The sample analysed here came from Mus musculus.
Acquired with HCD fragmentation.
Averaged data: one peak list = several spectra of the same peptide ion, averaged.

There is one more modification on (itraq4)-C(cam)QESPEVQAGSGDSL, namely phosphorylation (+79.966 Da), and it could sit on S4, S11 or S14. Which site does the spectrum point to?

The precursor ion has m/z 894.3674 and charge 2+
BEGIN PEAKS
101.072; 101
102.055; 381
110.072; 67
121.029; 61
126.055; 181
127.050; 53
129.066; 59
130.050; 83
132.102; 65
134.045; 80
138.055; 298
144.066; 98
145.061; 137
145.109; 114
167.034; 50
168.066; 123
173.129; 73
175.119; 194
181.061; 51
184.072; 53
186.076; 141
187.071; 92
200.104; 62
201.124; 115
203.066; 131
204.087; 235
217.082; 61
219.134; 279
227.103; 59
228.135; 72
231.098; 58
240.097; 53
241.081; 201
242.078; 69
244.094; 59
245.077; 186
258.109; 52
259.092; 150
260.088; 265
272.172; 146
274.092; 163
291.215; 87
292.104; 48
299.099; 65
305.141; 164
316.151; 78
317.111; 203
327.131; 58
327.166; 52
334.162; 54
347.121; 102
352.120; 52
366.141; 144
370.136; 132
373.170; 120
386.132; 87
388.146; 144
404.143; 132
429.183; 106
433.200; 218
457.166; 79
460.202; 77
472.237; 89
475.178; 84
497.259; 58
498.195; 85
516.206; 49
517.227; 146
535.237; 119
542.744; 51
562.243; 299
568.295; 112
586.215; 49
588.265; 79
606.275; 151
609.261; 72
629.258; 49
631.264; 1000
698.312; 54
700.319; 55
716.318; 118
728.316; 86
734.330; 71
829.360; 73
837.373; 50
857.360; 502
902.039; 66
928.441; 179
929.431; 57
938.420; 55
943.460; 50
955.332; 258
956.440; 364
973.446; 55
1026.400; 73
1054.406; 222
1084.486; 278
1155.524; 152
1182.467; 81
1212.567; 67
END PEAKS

S4 bears the modification, and the peptide is (itraq4)-C(cam)QES(ph)PEVQAGSGDSL. y7 at 606.275, b6 at 955.332 and b7 at 1054.406: consistent with S4, not with S11. Localization to S4 is in line with y2 at 219.134, b6 at 955.332 and b7 at 1054.406; localization to S14 is not.

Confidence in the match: 0.99
Identified fragments: y1 (132.102), y2 (219.134), y3 (334.162), y6 (535.237), y7 (606.275), y8 (734.330), b1 (305.141), b2 (433.200), b3 (562.243), b6 (955.332), b7 (1054.406), b8 (1182.467), y2-18 (201.124), y3-18 (316.151), y4-18 (373.170), y5-18 (460.202), y6-18 (517.227), y7-18 (588.265), y8-18 (716.318), b4-98 (631.264), b5-98 (728.316), b6-98 (857.360), b8-98 (1084.486), b9-98 (1155.524), a7 (1026.400), internal GS-18 (127.050), internal AG (129.066), internal GS (145.061), internal QA (200.104), internal DS (203.066), internal PE (227.103), internal VQ (228.135), internal QE-18 (240.097), internal SGD-18 (242.078), internal QE (258.109), internal SGD (260.088), internal GSGD (317.111), internal SGDS (347.121), imm Q (101.072), imm E (102.055), tag ion (145.109)